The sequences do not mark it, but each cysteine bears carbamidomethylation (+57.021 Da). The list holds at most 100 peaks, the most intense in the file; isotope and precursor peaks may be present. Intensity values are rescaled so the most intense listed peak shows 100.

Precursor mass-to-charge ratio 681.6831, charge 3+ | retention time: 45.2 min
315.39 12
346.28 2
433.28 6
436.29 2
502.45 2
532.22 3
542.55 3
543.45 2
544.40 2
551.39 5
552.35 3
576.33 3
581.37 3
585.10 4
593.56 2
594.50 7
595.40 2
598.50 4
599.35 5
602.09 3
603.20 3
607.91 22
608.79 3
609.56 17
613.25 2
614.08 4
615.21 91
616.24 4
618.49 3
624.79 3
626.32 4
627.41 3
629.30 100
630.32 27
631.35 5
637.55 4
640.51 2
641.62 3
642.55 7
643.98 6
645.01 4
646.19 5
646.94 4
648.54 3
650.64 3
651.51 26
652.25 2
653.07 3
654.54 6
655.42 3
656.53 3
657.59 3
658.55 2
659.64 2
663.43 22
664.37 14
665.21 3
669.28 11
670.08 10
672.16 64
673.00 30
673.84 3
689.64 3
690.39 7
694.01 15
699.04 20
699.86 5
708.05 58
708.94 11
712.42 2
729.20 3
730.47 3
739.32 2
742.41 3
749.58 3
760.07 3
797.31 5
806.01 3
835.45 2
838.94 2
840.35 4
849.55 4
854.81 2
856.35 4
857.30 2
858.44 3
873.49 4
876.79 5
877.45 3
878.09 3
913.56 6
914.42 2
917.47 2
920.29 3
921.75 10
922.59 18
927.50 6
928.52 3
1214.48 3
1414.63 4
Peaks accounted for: {"346.28": "y3 +GNR", "433.28": "y4 +S", "532.22": "y5 +V", "629.30": "y6 +P", "315.39": "y6^2", "742.41": "y7 +I", "921.75": "y17^2", "615.21": "y17^3", "626.32": "b6", "651.51": "b12^2", "1414.63": "b13 +I", "708.05": "b13^2", "699.04": "b13-H2O^2", "630.32": "y6 isotope"}
Best match: LSPAEKTETTENIPVSGNR
Conf.: 99%
Other candidates: none found
Molecular formula: C85H143N25O33
Calculated monoisotopic mass: 2042.0280 Da
Backbone bonds with an ion: 7 of 18
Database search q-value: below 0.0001

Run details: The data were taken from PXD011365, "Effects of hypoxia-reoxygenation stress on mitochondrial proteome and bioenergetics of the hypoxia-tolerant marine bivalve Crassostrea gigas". The sample was prepared from Magallana gigas. Conditions of this sample: material: gill mitochondria; extract: phosphoprotein-enriched mitochondrial proteins. Proteins were subjected to digestion with trypsin. Note that fragmentation was by CID. Fragment m/z values are accurate only to about 0.5.